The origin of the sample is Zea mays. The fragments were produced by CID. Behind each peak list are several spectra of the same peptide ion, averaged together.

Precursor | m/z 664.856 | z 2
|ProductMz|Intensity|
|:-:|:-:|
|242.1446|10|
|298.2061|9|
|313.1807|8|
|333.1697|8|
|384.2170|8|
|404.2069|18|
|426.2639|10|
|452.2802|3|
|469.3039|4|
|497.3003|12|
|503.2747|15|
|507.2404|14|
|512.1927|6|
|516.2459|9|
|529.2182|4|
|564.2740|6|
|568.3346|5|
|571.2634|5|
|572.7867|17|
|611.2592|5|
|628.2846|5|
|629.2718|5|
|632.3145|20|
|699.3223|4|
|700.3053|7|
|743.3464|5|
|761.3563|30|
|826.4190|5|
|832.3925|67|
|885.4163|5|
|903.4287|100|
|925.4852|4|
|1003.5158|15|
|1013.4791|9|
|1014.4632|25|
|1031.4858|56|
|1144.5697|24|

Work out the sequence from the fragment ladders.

The 2+ precursor at m/z 664.856 corresponds to a neutral mass of 1327.697 Da.

y ladder, starting at 19.018 for water plus a proton, read from the C-terminus:
y? 333.1697: +314.1519 = a gap (could be Q + W, in either order)
y? 404.2069: +71.0372 = A
y? 503.2747: +99.0678 = V
y? 632.3145: +129.0398 = E
y? 761.3563: +129.0418 = E
y? 832.3925: +71.0362 = A
y? 903.4287: +71.0362 = A
y? 1031.4858: +128.0571 = Q
y? 1144.5697: +113.0839 = L/I
Gap between the last y ion and the whole peptide (MH+): 184.14 = a gap (could be A + L/I, in either order)

b ladder, read from the N-terminal end, beginning with a proton (1.007):
b? 298.2061: +297.1988 = an open gap
b? 426.2639: +128.0578 = Q
b? 497.3003: +71.0364 = A
b? 568.3346: +71.0343 = A
b? 826.4190: +258.0844 = a mass that would fit E + E
b? 925.4852: +99.0662 = V

Sequence with mass gaps: [184.14]LQAAEEVA[314.1519]. Each L may be isoleucine.

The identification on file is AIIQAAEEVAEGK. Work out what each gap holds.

184.14: AI, 184.121 by calculation
314.1519: EGK, 314.159 by calculation
Whole peptide: calculated 1327.698 Da, measured 1327.697.

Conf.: 99%
Fragment matches: internal IQ at 242.1446; b3 at 298.2061; internal IQA at 313.1807; y3 at 333.1697; internal IQAA at 384.2170; y4 at 404.2069; b4 at 426.2639; a5 at 469.3039; b5 at 497.3003; y5 at 503.2747; y10-H2O^2+ at 507.2404; y10^2+ at 516.2459; y11-NH3^2+ at 564.2740; b6 at 568.3346; y11^2+ at 572.7867; y6 at 632.3145; y7-H2O at 743.3464; y7 at 761.3563; b8 at 826.4190; y8 at 832.3925; y9-H2O at 885.4163; y9 at 903.4287; b9 at 925.4852; y10-H2O at 1013.4791; y10-NH3 at 1014.4632; y10 at 1031.4858; y11 at 1144.5697